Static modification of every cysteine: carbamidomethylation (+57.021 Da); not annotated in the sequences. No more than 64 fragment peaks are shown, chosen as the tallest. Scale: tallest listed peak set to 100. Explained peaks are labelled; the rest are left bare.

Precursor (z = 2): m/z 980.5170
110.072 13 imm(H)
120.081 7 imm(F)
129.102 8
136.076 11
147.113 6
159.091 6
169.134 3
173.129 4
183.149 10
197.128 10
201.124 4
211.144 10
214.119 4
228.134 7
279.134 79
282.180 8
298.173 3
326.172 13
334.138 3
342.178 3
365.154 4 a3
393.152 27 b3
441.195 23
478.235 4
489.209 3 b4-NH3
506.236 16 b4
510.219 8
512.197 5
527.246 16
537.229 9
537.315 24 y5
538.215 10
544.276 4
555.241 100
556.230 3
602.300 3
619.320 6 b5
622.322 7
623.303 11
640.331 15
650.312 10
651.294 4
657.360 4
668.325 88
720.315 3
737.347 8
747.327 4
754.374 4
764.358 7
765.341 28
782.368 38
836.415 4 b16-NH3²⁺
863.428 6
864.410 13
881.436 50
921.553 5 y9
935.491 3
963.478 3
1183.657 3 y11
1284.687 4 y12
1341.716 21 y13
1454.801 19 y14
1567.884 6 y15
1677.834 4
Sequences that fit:
- [Delta:H(2)C(2)]-DNHLLGTFDLTGIPPAPR	very weak, 25%

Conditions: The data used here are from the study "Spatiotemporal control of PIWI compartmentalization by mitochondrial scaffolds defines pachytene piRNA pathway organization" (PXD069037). Sample: Mus musculus. The sample: material: testis; genotype: wild type; time: adult; extract: immunoprecipitate. Enzymatic digestion was performed using trypsin. MS used: Q Exactive. Note that fragments of known charge are reported as if singly charged.